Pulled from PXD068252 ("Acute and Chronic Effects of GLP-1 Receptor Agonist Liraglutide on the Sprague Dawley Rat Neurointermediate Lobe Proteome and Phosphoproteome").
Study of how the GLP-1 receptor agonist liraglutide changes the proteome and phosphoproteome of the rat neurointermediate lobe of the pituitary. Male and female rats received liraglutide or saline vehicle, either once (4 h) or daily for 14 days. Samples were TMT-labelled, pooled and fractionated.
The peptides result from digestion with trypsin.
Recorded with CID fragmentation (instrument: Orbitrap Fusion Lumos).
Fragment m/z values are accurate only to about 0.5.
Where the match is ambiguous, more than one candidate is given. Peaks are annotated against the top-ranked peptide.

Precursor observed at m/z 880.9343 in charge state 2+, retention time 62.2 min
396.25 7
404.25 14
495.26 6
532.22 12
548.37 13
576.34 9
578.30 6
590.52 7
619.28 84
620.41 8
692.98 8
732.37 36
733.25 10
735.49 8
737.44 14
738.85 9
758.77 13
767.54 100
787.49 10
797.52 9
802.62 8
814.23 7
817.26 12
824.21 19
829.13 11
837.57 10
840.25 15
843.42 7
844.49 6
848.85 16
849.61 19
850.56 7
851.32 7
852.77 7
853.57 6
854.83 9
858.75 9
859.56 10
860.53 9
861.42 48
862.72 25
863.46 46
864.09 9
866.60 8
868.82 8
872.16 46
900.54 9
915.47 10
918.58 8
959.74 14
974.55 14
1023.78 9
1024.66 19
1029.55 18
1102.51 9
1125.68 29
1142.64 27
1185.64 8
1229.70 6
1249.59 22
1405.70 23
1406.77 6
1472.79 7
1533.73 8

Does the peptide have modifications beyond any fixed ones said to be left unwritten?
Yes, it carries oxidation on M7.

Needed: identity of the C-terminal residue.
Arginine [R].

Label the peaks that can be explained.
y3 +DNR	404.25
y4 +Q	532.22
y5 +S	619.28
y6 +I	732.37
y7 +E	861.42
y8 +I	974.55
y9 +Q	1102.51
y10 +M[Oxidation]	1249.59
y12 +GV	1405.70
y13++ +A	738.85
y14 +G	1533.73
y14++	767.54
y15++ +I	824.21
b8	787.49
b9 +I	900.54
b10 +E	1029.55
b11 +I	1142.64
b12 +S	1229.70
b14 +QD	1472.79
y7-H2O	843.42
b5-NH3	396.25
b6-NH3	495.26
prec-H2O++	872.16
y5 M+1	620.41
y6 M+1	733.25
y12 M+1	1406.77

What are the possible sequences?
{"NIGAGVM[Oxidation]QIEISQDNR": "99%"}

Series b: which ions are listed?
b8, b9, b10, b11, b12 and b14.